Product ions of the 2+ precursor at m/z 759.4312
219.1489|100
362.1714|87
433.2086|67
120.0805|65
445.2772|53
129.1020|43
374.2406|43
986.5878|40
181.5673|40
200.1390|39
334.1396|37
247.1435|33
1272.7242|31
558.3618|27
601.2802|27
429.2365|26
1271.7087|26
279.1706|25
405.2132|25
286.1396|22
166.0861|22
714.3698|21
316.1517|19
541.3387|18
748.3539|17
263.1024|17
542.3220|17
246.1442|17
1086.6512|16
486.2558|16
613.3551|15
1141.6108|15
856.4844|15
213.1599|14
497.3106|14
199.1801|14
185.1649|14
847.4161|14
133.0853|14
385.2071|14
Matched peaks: 120.0805 -> F immonium, 185.1649 -> int VI-CO, 200.1390 -> int AK, 213.1599 -> int VI, 219.1489 -> a2, 246.1442 -> y2, 247.1435 -> b2, 263.1024 -> int FD, 286.1396 -> int DAV, 316.1517 -> int VTD, 334.1396 -> int FDA, 362.1714 -> b3, 374.2406 -> y3, 405.2132 -> a4, 429.2365 -> int TDVI, 433.2086 -> b4, 445.2772 -> y4, 541.3387 -> y5-NH3, 558.3618 -> y5, 748.3539 -> b7, 847.4161 -> b8, 986.5878 -> y9, 1271.7087 -> y12, 1272.7242 -> b12
Proposed peptides:
- VFDAVTDVIIAKNL (0.99)
Mods: none; Calculated monoisotopic mass: 1516.8501 Da; Precursor mass error: -1.5 ppm; Matched intensity: 72%; Protein: Isoform Alpha-2 of Guanine nucleotide-binding protein G(o) subunit alpha (GNAO1, P09471-2); Location: 335-348; Species: Homo sapiens

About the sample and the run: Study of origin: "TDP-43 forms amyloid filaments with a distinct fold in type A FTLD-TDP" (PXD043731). The sample was prepared from Homo sapiens. The digesting enzyme was chymotrypsin. MS2 spectra: HCD, acquired on Orbitrap Eclipse.